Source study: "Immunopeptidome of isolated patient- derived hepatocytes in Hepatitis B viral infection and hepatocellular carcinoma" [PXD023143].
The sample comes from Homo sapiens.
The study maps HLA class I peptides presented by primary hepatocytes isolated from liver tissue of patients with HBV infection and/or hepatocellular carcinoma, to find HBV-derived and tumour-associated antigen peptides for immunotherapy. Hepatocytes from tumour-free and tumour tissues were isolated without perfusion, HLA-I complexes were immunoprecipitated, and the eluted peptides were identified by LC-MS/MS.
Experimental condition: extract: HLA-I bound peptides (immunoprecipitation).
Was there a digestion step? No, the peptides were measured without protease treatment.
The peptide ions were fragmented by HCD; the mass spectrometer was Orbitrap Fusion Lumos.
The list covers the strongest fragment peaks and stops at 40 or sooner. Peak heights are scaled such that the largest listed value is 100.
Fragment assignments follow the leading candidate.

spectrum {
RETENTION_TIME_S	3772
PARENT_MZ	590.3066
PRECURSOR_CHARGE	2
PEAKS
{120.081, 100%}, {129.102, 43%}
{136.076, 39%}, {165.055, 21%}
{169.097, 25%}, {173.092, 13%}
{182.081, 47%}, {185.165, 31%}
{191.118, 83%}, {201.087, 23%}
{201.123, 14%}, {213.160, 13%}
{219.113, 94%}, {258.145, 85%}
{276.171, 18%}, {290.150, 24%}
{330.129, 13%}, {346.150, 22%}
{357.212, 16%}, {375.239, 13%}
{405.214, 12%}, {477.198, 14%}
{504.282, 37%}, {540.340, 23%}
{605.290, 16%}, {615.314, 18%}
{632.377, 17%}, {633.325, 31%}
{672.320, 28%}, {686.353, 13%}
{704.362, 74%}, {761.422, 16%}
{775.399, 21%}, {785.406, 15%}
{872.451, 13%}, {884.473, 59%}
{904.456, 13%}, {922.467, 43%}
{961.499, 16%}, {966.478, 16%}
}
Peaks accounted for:
m/z 120.081: imm F
m/z 169.097: internal PA
m/z 173.092: internal AE-CO
m/z 191.118: a2
m/z 201.087: internal AE
m/z 219.113: b2
m/z 258.145: y3
m/z 276.171: internal FK
m/z 290.150: b3
m/z 330.129: internal AEE
m/z 357.212: y4
m/z 375.239: internal FKV
m/z 405.214: internal EFK
m/z 477.198: internal AEEF
m/z 504.282: internal EFKV
m/z 632.377: y6
m/z 761.422: y7
m/z 872.451: y8-H2O
m/z 904.456: b8-H2O
m/z 922.467: b8
m/z 961.499: y9
Hits:
* FAAEEFKVPAA (99%)
PTMs: none
Molecular formula: C56H82N12O16
Calculated mass: 1178.5972 Da
Error: +1.2 ppm
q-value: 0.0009
Residues whose order the peaks leave open: F1-A2, F6-K7, P9-A11